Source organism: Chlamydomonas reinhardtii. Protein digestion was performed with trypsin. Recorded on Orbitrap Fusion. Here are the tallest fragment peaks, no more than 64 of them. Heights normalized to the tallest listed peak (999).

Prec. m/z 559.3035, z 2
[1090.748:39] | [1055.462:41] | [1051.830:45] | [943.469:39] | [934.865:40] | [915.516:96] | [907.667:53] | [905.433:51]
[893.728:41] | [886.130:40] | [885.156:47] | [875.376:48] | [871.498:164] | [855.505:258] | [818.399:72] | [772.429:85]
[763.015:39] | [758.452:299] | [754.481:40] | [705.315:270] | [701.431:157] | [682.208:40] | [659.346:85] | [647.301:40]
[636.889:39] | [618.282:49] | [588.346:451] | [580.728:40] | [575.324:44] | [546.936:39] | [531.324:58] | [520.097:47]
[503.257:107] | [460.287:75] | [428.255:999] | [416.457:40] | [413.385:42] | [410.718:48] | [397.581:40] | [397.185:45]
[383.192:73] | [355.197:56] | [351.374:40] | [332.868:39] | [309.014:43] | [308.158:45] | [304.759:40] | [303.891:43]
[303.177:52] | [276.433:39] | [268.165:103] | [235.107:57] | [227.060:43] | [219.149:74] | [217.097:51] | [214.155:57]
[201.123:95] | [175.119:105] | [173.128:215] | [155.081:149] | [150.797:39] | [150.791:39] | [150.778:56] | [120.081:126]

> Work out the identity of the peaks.
  428.255 y9++
  588.346 y6
  758.452 y8
  855.505 y9
  701.431 y7
  155.081 internal-PG
  120.081 imm F
  175.119 y1
  268.165 internal-PGL
  460.287 y4
  383.192 internal-DPGL
  531.324 y5
  235.107 a2

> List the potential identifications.
FDPGLGATLAR [99%]

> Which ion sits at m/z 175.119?
m/z 175.119 is due to y1, that is, the last residue (R), charge 1+.

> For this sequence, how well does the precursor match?
Expected m/z 559.3037; deviation -0.3 ppm.

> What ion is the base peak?
The ion y9++ accounts for m/z 428.255: the last 9 residues (PGLGATLAR), charge 2+.